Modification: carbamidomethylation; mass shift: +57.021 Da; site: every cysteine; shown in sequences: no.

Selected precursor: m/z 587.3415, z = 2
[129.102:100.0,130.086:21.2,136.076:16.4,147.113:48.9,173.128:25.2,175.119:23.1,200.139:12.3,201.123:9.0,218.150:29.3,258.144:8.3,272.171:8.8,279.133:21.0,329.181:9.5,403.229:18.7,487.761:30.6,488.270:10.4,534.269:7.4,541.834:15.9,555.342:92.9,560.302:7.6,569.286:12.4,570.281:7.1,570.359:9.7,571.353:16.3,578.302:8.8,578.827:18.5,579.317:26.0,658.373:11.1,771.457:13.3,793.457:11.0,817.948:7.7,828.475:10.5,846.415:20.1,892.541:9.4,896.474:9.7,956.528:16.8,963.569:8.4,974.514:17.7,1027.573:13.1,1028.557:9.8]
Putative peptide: M[Oxidation]LRQIIGQAK
Reliability: 0.99
Mods: oxidation on M1
Calculated mass: 1172.6700 Da
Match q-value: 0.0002
Order not shown by the fragments: M1-I5
Peak annotations:
- 129.102: y1-H2O
- 130.086: y1-NH3
- 147.113: y1
- 200.139: y2-H2O
- 201.123: y2-NH3
- 218.150: y2
- 329.181: y3-NH3
- 403.229: y4
- 555.342: precursor-CH4SO++
- 578.827: precursor-NH3++
- 658.373: b5
- 771.457: b6
- 828.475: b7
- 892.541: b8-CH4SO
- 956.528: b8
- 963.569: b9-CH4SO
- 1027.573: b9

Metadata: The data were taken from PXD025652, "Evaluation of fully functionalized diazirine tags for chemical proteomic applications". The biological source of the sample is Homo sapiens. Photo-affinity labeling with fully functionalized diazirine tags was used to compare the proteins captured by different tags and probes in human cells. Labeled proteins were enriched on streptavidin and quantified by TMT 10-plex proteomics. The proteins had been digested by trypsin. The peptide ions were fragmented by HCD; the mass spectrometer was Orbitrap Fusion Lumos.